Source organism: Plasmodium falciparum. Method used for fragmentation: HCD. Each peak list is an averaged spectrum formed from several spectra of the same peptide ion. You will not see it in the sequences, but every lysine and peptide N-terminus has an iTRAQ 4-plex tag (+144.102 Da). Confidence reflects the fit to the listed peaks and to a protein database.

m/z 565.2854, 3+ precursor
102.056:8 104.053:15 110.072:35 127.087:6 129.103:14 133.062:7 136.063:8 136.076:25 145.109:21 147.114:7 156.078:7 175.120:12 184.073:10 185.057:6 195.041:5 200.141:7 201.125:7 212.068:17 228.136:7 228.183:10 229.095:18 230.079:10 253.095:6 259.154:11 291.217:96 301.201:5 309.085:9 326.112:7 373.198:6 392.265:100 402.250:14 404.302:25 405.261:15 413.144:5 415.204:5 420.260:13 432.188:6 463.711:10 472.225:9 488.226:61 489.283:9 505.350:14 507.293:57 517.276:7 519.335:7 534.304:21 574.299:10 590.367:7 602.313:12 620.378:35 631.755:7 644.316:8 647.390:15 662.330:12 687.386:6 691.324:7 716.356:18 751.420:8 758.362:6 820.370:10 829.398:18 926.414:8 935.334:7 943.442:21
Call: NNDINNNMIDTK
Certainty: 0.99
Elemental formula: C63[13C]6H116N20[15N]2O25S | Monoisotopic mass: 1692.8345 Da | Share of listed intensity explained: 51% | Bonds covered: 9 of 11 | Residues the ladder does not order: I4-N6
Peaks accounted for: 392.265 [y2] | 291.217 [y1] | 488.226 [b3] | 507.293 [y3] | 620.378 [y4] | 145.109 [intact tag] | 943.442 [b7] | 829.398 [b6] | 229.095 [NN internal] | 104.053 [imm M] | 259.154 [b1] | 230.079 [ND internal] | 489.283 [y3-18] | 926.414 [b7-17] | 751.420 [y5] | 200.141 [IN-28 internal] | 228.136 [IN internal] | 373.198 [b2]